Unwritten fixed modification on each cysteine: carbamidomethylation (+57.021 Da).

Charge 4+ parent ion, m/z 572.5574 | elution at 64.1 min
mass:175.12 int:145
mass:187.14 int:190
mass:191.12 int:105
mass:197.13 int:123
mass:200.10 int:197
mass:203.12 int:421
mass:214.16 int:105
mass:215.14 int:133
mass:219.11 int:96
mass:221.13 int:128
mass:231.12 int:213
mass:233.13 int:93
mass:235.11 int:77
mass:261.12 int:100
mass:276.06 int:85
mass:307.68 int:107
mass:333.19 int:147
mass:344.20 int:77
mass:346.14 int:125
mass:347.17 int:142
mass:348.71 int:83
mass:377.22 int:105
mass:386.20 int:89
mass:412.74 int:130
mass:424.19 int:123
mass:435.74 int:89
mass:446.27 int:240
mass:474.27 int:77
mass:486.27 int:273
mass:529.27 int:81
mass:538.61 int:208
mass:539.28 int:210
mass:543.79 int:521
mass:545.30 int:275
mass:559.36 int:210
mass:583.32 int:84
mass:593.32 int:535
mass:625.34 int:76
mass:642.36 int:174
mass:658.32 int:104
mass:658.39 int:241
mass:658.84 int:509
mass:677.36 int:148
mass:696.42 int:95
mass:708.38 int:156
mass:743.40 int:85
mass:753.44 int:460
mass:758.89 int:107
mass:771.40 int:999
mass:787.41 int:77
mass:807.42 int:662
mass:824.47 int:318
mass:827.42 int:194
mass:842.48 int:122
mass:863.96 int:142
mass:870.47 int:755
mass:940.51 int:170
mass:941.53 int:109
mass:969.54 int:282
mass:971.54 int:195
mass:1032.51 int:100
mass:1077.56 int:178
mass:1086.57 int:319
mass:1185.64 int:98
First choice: LTFAQLPYYLHLMAHLAER (confidence 99%)
Mods: none | Calculated mass: 2286.1983 Da | Precursor error: +0.9 ppm | Matched intensity: 27% | Bond coverage: 10 of 18 | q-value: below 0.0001 | Measured neutral mass: 2286.200 Da | Order not fixed by the main ion series: L1-T2, F3-Q5, Y9-L10, M13-A14, H15-E18
Peaks accounted for: 807.42 y13²⁺; 753.44 b7-H2O; 539.28 y9²⁺; 538.61 y13³⁺; 827.42 y7; 187.14 a2; 1077.56 y9; 940.51 y8; 677.36 y11²⁺; 175.12 y1; 347.17 int. FAQ; 863.96 y14²⁺; 215.14 b2; 424.19 int. PYY; 197.13 b2-H2O; 758.89 y12²⁺; 787.41 b13-H2O²⁺; 344.20 b3-H2O; 625.34 y5

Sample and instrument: The biological source of the sample is Cupriavidus necator H16. Recorded for this sample: strain: H16 (DSM 428); genome: GCA_000009285.2; material: whole cells; setting: chemostat steady state; medium: minimal medium, ammonium limitation (fructose carbon source); dilution rate: 0.25 per hour. Digested with trypsin. The instrument was Q Exactive HF, and the fragmentation method was HCD.